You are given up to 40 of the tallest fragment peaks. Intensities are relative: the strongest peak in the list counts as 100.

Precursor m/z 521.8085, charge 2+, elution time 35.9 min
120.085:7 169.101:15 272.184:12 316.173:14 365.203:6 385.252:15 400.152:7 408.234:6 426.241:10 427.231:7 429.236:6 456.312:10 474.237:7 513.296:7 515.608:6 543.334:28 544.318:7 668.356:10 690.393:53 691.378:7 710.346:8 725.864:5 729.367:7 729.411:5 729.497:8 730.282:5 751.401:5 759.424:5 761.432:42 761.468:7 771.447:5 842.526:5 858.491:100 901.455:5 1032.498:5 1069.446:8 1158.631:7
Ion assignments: 385.25 = y3+ +LPR, 543.33 = y5+ +SA, 690.39 = y6+ +F, 761.43 = y7+ +A, 858.49 = y8+ +P, 771.45 = b8+, 513.30 = prec-NH3++, 169.10 = internal AP, 316.17 = internal PAF, 474.24 = internal PAFSA
Best candidate: IAPAFSALPR (0.99)
Precursor error: +5.1 ppm; Explained intensity: 61%; Cleavages seen: 6 of 9; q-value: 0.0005

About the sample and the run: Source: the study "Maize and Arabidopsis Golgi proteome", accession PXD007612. The study's record names Arabidopsis thaliana and Zea mays. Protein digestion was performed with trypsin. Instrument of acquisition: TripleTOF 5600.